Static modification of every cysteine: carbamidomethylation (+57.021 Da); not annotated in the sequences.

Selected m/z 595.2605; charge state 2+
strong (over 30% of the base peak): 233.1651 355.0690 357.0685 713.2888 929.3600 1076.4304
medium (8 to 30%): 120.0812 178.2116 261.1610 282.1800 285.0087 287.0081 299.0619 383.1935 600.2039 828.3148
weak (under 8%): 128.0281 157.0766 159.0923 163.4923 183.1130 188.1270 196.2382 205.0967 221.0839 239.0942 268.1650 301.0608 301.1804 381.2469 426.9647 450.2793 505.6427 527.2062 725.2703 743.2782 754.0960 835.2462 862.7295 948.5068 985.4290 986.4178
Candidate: LFTDLGSNDW with a sodium ion in place of a proton (+21.982 Da); the site is not settled
Probability correct: 90%
Assignments: 120.0812 is immonium F; 159.0923 is immonium W; 205.0967 is y1; 233.1651 is a2; 261.1610 is b2; 600.2039 is y5; 713.2888 is y6; 828.3148 is y7; 929.3600 is y8; 985.4290 is b9; 1076.4304 is y9

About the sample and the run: Species in the dataset: Spodoptera frugiperda and Trichoplusia ni. Recorded for this sample: strain: High Five; material: cells; extract: tryptic peptides, high pH reversed-phase prefractionated; method: MaxQuant Andromeda peak list, HCD FTMS. Cleaved with trypsin. Fragments with a clear isotope pattern were recalculated as singly charged ions.